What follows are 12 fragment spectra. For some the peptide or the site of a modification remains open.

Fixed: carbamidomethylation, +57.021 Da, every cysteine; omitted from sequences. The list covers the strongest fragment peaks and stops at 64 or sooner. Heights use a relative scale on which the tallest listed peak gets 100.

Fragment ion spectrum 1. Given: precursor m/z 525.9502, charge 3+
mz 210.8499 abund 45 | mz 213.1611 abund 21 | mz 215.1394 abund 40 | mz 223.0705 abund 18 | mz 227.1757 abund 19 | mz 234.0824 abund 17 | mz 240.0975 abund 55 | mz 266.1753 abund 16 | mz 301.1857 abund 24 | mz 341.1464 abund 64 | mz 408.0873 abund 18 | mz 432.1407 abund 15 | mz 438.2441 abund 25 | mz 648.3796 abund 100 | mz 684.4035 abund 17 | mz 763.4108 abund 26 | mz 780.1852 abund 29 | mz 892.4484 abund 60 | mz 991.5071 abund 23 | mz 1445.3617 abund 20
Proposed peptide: EQTIIVEDPIHGPK (confidence 90%)
Fragment ions:
213.1611  IV internal
215.1394  TI internal
227.1757  II internal
240.0975  b2-H2O
301.1857  y3
341.1464  b3-H2O
438.2441  y4
648.3796  y6
763.4108  y7
892.4484  y8
991.5071  y9

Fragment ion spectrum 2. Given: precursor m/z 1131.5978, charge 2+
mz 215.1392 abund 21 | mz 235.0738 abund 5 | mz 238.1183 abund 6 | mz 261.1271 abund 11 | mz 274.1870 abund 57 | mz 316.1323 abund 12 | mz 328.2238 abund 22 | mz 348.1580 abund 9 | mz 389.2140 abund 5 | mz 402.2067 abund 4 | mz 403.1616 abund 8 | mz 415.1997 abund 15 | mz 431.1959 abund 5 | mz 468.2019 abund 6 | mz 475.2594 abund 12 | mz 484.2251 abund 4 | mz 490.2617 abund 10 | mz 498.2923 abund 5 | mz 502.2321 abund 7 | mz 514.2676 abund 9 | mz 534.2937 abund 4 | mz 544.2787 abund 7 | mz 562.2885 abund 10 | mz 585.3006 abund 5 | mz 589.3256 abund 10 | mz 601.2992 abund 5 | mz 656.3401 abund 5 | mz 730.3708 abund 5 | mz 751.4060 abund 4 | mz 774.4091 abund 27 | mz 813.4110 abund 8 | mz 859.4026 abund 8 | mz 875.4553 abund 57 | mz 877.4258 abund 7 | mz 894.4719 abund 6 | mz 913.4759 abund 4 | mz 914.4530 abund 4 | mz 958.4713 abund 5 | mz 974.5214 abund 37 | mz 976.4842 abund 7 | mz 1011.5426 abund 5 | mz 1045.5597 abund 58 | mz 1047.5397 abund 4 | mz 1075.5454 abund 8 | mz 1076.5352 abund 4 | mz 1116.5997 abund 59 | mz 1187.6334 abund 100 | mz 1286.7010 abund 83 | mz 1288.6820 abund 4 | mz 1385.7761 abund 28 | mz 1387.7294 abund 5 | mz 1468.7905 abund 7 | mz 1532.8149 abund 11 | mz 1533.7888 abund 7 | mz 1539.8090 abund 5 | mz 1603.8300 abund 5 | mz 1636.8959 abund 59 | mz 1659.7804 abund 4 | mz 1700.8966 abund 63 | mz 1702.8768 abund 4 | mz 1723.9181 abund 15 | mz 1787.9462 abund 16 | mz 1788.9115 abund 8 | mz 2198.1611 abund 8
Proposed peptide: TLLM[Oxidation]SPAM[Oxidation]VVAAAVTGQVTDVR (confidence 99%)
Fragment ions:
215.1392  b2
235.0738  M[Oxidation]S internal
261.1271  LM[Oxidation] internal
274.1870  y2
316.1323  PAM[Oxidation] internal
328.2238  b3
348.1580  LM[Oxidation]S internal
389.2140  y3
403.1616  M[Oxidation]SPA internal
415.1997  PAM[Oxidation]V internal
475.2594  b4
490.2617  y4
498.2923  b5-CH4SO
514.2676  PAM[Oxidation]VV internal
534.2937  a5
544.2787  b5-H2O
562.2885  b5
589.3256  y5
730.3708  b7
774.4091  y7
813.4110  b8-CH4SO
859.4026  b8-H2O
875.4553  y8
877.4258  b8
894.4719  y18++
958.4713  b9-H2O
974.5214  y9
976.4842  b9
1045.5597  y10
1075.5454  b10
1116.5997  y11
1187.6334  y12
1286.7010  y13
1288.6820  b13
1385.7761  y14
1387.7294  b14
1532.8149  y15
1603.8300  y16
1636.8959  y17-CH4SO
1700.8966  y17
1787.9462  y18

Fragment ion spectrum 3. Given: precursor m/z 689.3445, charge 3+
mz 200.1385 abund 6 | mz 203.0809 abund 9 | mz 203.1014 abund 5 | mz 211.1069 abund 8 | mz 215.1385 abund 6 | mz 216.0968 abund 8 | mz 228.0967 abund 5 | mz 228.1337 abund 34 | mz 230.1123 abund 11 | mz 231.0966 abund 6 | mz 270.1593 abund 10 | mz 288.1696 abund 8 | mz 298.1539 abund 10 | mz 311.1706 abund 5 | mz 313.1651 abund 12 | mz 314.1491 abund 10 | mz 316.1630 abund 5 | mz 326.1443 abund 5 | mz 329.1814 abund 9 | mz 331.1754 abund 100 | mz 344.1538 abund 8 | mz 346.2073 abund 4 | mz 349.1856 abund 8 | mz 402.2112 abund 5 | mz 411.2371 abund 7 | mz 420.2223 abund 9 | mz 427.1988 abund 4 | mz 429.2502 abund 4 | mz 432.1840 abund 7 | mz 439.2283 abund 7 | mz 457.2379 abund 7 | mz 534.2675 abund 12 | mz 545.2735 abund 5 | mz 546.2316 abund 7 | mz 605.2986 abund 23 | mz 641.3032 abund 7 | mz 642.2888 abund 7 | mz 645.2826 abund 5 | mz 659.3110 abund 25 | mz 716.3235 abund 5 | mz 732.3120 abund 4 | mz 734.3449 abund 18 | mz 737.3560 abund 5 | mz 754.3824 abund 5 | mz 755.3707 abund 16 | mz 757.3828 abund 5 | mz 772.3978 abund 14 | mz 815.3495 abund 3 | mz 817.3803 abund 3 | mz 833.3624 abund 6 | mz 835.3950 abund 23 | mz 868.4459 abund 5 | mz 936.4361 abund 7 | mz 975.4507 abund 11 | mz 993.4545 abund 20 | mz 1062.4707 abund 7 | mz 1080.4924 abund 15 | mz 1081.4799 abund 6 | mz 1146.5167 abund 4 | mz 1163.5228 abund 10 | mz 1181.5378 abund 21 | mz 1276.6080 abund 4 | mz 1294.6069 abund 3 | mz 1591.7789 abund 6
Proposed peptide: KPSCVSLLTKPGCPYCAK (confidence 60%)
Fragment ions:
200.1385  y2-H2O
641.3032  b6-H2O
642.2888  b6-NH3
659.3110  b6
754.3824  b7-H2O
755.3707  b7-NH3
772.3978  b7
868.4459  b8-NH3
1080.4924  y9
1163.5228  y10-H2O
1181.5378  y10
1276.6080  y11-H2O
1294.6069  y11

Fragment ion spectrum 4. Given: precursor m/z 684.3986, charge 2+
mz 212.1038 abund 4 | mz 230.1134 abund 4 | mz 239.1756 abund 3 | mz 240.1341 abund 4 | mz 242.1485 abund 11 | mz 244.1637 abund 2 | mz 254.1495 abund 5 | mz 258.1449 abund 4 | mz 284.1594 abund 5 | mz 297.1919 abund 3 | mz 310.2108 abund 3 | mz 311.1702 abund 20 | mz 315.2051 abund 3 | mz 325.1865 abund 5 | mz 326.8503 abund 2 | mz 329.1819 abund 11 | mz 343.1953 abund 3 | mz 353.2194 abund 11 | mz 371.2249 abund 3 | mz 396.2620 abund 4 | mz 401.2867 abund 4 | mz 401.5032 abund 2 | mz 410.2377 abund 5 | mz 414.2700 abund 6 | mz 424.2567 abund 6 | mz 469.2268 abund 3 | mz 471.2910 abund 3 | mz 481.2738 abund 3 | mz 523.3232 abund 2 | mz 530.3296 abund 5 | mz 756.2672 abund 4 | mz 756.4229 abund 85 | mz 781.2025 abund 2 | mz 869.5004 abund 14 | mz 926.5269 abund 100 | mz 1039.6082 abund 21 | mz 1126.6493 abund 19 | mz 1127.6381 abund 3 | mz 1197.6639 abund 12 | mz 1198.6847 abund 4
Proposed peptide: VAASIGLPEEIIR (confidence 99%)
Fragment ions:
212.1038  AAS-H2O internal
230.1134  AAS internal
240.1341  SIG-H2O internal
242.1485  b3
258.1449  SIG internal
311.1702  b4-H2O
329.1819  b4
343.1953  AASI internal
371.2249  SIGL internal
401.2867  y3
424.2567  b5-H2O
469.2268  LPEE internal
481.2738  b6-H2O
530.3296  y4
756.4229  y6
869.5004  y7
926.5269  y8
1039.6082  y9
1126.6493  y10
1197.6639  y11

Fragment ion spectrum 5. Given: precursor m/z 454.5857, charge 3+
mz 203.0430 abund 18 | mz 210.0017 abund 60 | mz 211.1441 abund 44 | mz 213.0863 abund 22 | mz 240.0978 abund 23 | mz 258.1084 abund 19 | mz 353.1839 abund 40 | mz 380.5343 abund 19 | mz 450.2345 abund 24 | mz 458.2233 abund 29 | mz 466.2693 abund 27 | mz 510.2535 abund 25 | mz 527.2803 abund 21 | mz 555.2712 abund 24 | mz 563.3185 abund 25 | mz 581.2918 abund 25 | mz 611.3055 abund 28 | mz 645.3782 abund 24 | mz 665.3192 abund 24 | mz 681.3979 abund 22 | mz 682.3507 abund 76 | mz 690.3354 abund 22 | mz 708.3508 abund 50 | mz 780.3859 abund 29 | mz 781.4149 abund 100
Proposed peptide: QEIPIVTDRYK (confidence 90%)
Fragment ions:
211.1441  IP internal
240.0978  b2-H2O
258.1084  b2
353.1839  b3-H2O
450.2345  b4-H2O
466.2693  y3
563.3185  b5-H2O
665.3192  y5-NH3
682.3507  y5
781.4149  y6

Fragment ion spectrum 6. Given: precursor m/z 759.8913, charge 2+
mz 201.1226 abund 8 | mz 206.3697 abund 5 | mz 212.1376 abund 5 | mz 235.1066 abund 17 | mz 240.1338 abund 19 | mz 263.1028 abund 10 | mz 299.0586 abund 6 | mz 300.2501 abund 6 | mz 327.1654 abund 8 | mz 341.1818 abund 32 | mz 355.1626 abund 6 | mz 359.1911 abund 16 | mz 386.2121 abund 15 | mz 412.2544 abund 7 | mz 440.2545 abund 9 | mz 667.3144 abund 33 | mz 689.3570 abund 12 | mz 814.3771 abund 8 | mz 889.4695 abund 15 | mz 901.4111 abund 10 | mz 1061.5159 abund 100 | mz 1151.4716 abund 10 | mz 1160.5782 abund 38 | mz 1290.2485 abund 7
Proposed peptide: GSLTVGDTVNATIDR (confidence 90%)
Fragment ions:
201.1226  SL internal
240.1338  b3-H2O
341.1818  b4-H2O
359.1911  b4
689.3570  y6
889.4695  y8
1061.5159  y10
1160.5782  y11

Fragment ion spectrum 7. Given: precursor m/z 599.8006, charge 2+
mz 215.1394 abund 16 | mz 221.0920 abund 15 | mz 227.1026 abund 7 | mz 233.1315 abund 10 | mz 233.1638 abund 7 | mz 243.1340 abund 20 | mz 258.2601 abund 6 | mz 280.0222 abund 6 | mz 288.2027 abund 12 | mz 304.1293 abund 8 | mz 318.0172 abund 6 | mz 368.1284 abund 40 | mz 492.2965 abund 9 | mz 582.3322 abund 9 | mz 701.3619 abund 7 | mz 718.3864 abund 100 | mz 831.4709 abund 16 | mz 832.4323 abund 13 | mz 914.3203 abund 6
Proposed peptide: YGM[Oxidation]IPEFIGR (confidence 90%)
Fragment ions:
221.0920  b2
227.1026  PE internal
304.1293  b3-CH4SO
368.1284  b3
492.2965  y4
701.3619  y6-NH3
718.3864  y6
831.4709  y7

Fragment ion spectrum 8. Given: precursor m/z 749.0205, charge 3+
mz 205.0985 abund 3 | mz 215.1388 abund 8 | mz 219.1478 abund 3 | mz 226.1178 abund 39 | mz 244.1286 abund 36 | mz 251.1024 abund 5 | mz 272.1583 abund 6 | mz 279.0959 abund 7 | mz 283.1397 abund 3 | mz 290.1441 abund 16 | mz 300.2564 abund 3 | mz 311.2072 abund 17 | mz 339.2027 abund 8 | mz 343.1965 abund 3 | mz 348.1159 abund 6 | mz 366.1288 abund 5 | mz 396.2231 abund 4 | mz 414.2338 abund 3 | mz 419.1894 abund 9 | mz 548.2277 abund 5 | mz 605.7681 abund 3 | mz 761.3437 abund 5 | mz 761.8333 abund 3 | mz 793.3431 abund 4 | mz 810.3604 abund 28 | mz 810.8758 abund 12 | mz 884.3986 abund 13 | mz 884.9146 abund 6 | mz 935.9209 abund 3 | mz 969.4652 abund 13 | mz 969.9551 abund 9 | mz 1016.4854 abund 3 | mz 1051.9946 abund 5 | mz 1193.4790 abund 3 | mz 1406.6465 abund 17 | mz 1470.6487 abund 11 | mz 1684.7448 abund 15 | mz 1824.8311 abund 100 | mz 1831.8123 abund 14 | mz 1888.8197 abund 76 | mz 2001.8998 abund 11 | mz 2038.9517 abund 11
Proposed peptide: AATLGFVDLM[Oxidation]REDYVEEDR (confidence 99%)
Fragment ions:
205.0985  GF internal
215.1388  TL internal
226.1178  b3-H2O
244.1286  b3
251.1024  DY-CO internal
272.1583  TLG internal
279.0959  DY internal
290.1441  y2
339.2027  b4-H2O
343.1965  ATLG internal
396.2231  b5-H2O
414.2338  b5
419.1894  y3
548.2277  y4
605.7681  y9++
761.3437  y12-CH4SO++
793.3431  y12++
810.3604  y6
935.9209  y15-H2O++
1051.9946  y17++
1406.6465  y11-CH4SO
1470.6487  y11
1684.7448  y13
1824.8311  y15-CH4SO
1831.8123  y14
1888.8197  y15
2001.8998  y16

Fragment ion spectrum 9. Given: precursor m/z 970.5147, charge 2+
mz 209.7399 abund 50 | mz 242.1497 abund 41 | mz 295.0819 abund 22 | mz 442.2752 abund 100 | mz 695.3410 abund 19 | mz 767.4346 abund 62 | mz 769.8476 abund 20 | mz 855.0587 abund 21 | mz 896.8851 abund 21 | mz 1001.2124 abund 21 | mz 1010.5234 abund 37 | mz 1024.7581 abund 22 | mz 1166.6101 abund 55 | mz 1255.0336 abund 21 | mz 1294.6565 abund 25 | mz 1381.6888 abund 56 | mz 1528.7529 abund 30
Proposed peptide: AVIQFSQGVNEPEVPGIR (confidence 90%)
Fragment ions:
242.1497  IQ internal
442.2752  y4
767.4346  y7
1010.5234  y9
1166.6101  y11
1294.6565  y12
1381.6888  y13
1528.7529  y14

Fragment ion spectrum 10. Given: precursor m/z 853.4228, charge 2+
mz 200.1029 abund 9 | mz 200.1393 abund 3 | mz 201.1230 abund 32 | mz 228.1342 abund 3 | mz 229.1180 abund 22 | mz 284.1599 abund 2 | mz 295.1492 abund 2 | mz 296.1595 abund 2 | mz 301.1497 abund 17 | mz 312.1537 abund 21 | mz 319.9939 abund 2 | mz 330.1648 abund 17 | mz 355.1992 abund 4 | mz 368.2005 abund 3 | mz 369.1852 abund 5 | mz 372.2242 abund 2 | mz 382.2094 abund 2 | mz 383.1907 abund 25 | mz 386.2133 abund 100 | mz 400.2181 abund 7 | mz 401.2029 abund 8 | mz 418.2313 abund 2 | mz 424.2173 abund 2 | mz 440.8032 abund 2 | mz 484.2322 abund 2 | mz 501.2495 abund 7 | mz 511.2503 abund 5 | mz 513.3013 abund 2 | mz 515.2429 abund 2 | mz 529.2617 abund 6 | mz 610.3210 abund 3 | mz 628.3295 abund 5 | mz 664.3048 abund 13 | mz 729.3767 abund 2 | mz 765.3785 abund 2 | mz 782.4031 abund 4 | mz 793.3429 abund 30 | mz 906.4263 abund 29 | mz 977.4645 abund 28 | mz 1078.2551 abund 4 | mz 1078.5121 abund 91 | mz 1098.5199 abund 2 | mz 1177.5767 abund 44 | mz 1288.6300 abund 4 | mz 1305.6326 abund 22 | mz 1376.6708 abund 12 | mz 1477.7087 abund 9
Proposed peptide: DITAQVTAIEYDPNR (confidence 99%)
Fragment ions:
200.1029  AQ internal
200.1393  QV-CO internal
201.1230  a2
228.1342  QV internal
229.1180  b2
301.1497  TAQ internal
312.1537  b3-H2O
330.1648  b3
368.2005  y3-H2O
369.1852  y3-NH3
383.1907  b4-H2O
386.2133  y3
400.2181  TAQV internal
401.2029  b4
511.2503  b5-H2O
529.2617  b5
610.3210  b6-H2O
628.3295  b6
664.3048  y5
729.3767  b7
782.4031  b8-H2O
793.3429  y6
906.4263  y7
977.4645  y8
1078.5121  y9
1177.5767  y10
1288.6300  y11-NH3
1305.6326  y11
1376.6708  y12
1477.7087  y13

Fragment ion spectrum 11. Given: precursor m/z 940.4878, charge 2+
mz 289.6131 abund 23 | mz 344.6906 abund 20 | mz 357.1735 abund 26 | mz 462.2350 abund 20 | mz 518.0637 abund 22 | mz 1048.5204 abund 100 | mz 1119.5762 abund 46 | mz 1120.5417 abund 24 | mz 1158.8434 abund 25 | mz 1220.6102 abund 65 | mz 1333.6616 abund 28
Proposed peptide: TTTAATLTAPYNDLEAVK (confidence 60%)
Fragment ions:
357.1735  b4-H2O
1048.5204  y9
1119.5762  y10
1220.6102  y11

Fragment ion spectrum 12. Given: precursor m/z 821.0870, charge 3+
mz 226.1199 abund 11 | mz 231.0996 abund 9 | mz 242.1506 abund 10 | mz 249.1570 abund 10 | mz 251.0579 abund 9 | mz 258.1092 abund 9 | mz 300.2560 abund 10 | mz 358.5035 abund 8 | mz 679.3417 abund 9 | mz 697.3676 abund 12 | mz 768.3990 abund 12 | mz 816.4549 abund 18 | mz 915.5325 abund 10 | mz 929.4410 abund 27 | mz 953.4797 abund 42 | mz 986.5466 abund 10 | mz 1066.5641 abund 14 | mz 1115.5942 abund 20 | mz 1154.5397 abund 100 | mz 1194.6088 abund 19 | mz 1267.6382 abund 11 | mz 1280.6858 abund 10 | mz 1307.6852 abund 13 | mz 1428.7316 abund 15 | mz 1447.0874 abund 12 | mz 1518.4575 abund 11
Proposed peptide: QRPSIDAQGLQLPQSYFNAAEK (confidence 90%)
Fragment ions:
226.1199  b4-H2O++
242.1506  LQ internal
679.3417  y6
697.3676  b6
768.3990  b7
929.4410  y8
953.4797  b9
1066.5641  b10
1154.5397  y10
1194.6088  b11
1267.6382  y11
1307.6852  b12

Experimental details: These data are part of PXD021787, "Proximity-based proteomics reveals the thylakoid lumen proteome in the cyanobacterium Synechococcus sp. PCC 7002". Organisms in this study: Synechococcus sp. and Picosynechococcus sp. PCC 7002. The digest was prepared with trypsin. The measurements were made on Q Exactive HF-X. These are deconvoluted peaks, so an ion of higher charge, the precursor included, can appear at its 1+ m/z.